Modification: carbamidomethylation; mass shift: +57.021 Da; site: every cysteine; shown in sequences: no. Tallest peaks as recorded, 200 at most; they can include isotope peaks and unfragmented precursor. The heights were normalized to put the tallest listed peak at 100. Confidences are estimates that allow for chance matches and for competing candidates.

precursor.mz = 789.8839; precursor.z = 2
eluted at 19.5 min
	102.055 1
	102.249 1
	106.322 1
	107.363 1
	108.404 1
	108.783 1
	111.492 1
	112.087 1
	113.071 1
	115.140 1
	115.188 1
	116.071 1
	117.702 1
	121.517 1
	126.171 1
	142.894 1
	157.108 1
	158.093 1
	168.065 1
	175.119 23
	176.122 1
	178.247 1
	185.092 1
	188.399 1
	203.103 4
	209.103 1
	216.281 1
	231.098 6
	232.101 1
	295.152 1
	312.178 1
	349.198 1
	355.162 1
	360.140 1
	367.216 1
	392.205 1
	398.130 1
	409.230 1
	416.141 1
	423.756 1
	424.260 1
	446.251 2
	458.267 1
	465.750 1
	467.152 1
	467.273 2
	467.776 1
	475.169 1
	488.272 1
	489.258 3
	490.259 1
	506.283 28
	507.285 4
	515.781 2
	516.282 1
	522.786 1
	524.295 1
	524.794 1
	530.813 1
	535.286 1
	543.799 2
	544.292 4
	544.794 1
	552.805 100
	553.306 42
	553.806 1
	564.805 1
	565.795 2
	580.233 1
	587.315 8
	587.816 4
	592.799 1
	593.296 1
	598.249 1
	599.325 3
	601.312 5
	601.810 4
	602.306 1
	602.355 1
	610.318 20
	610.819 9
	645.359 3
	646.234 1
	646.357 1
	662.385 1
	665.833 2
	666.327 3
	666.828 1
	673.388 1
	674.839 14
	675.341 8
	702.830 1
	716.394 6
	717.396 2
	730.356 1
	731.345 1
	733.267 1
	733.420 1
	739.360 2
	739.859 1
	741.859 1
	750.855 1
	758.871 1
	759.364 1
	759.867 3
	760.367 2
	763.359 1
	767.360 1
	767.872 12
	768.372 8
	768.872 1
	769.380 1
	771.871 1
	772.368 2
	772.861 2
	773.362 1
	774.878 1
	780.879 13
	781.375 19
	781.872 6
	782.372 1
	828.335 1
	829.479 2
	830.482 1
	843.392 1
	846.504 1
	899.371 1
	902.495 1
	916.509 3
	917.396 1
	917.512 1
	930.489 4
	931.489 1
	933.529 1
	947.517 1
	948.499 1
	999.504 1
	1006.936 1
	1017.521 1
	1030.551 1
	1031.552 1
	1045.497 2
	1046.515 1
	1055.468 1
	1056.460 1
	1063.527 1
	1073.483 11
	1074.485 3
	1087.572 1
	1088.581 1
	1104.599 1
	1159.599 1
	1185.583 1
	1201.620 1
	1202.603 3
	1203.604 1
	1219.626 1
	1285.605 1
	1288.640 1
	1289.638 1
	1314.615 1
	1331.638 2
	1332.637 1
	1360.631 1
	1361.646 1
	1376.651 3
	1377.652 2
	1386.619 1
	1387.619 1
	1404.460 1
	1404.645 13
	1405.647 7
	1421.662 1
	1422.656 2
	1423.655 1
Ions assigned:
mz,ion
175.119,y1 +R
312.178,y2 +H
409.230,y3 +P
506.283,y4 +P
662.385,y5 +R
733.420,y6 +A
846.504,y7 +L
423.756,y7++
933.529,y8 +S
467.273,y8++
524.295,y9++ +N
1104.599,y10 +G
552.805,y10++
1219.626,y11 +N[Deamidated]
610.318,y11++
674.839,y12++ +E
739.360,y13++ +E
231.098,b2 +TE
360.140,b3 +E
475.169,b4 +N[Deamidated]
646.234,b6 +GN
733.267,b7 +S
1073.483,b10 +LAR
1404.645,b13 +PPH
702.830,b13++
157.108,y1-H2O
158.093,y1-NH3
295.152,y2-NH3
392.205,y3-NH3
488.272,y4-H2O
489.258,y4-NH3
645.359,y5-NH3
716.394,y6-NH3
829.479,y7-NH3
916.509,y8-NH3
458.267,y8-H2O++
1030.551,y9-NH3
515.781,y9-NH3++
1087.572,y10-NH3
543.799,y10-H2O++
544.292,y10-NH3++
1201.620,y11-H2O
1202.603,y11-NH3
601.312,y11-H2O++
1331.638,y12-NH3
665.833,y12-H2O++
666.327,y12-NH3++
730.356,y13-H2O++
828.335,b8-H2O
899.371,b9-H2O
1055.468,b10-H2O
1387.619,b13-NH3
203.103,a2
1045.497,a10
1376.651,a13
780.879,prec-H2O++
781.375,prec-NH3++
416.141,internal EN[Deamidated]GN
102.055,imm(E)
112.087,imm(R-NH3)
176.122,y1 13C
232.101,b2 13C
424.260,y7++ 13C
467.776,y8++ 13C
490.259,y4-NH3 13C
507.285,y4 13C
516.282,y9-NH3++ 13C
524.794,y9++ 13C
544.794,y10-NH3++ 13C
553.306,y10++ 13C
553.806,y10++ 13C2
601.810,y11-H2O++ 13C
602.306,y11-H2O++ 13C2
610.819,y11++ 13C
646.357,y5-NH3 13C
666.828,y12-NH3++ 13C
675.341,y12++ 13C
717.396,y6-NH3 13C
739.859,y13++ 13C
781.872,prec-NH3++ 13C
782.372,prec-NH3++ 13C2
830.482,y7-NH3 13C
917.512,y8-NH3 13C
1031.552,y9-NH3 13C
1074.485,b10 13C
1088.581,y10-NH3 13C
1203.604,y11-NH3 13C
1332.637,y12-NH3 13C
1377.652,a13 13C
1405.647,b13 13C
Top candidate: TEEN[Deamidated]GNSLARPPHR
Estimated confidence: confident
Modified residues: deamidation on N4
Monoisotopic mass: 1577.7546 Da
Bond coverage: 13 of 13
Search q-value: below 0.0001
Stretches of unproven order: none

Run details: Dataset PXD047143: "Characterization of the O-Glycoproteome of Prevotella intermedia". Sample: Prevotella intermedia ATCC 25611 = DSM 20706. Conditions of this sample: strain: ATCC 25611. The digesting enzyme was trypsin. Tandem mass spectra were obtained on Orbitrap Fusion Lumos.